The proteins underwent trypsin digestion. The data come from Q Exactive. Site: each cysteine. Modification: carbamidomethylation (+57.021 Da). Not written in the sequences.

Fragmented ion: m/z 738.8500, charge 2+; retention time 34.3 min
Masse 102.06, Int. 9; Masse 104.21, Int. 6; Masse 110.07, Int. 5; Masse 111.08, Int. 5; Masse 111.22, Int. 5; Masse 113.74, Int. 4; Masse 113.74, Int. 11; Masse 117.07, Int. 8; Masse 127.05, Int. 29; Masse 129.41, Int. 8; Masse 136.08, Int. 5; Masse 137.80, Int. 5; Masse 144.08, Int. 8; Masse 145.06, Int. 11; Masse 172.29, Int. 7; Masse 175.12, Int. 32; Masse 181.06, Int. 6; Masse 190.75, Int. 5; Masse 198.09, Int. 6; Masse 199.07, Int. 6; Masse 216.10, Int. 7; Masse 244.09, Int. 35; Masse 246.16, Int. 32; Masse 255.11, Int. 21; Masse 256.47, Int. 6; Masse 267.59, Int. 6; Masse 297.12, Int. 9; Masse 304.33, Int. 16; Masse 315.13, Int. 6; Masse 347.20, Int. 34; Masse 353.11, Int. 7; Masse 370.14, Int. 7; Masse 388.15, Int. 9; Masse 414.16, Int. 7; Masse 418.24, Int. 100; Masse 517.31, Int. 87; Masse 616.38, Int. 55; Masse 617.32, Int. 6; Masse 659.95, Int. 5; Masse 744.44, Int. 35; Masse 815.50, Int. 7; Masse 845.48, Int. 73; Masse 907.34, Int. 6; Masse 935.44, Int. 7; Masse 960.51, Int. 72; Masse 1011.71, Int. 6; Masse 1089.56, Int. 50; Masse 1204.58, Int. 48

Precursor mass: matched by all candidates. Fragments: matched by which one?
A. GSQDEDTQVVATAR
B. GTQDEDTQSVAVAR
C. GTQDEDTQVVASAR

A, that is, GSQDEDTQVVATAR. Matching b and y ions: 13 for A, 2 for B and 2 for C.

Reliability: 99%
Interpreted peaks: 102.06 -> imm E, 117.07 -> a(2), 127.05 -> b(2)-18, 145.06 -> b(2), 175.12 -> y(1), 198.09 -> internal-SQ-18, 216.10 -> internal-SQ, 244.09 -> internal-QD, 246.16 -> y(2), 255.11 -> b(3)-18, 347.20 -> y(3), 370.14 -> b(4)-18, 388.15 -> b(4), 418.24 -> y(4), 517.31 -> y(5), 616.38 -> y(6), 744.44 -> y(7), 845.48 -> y(8), 960.51 -> y(9), 1089.56 -> y(10), 1204.58 -> y(11)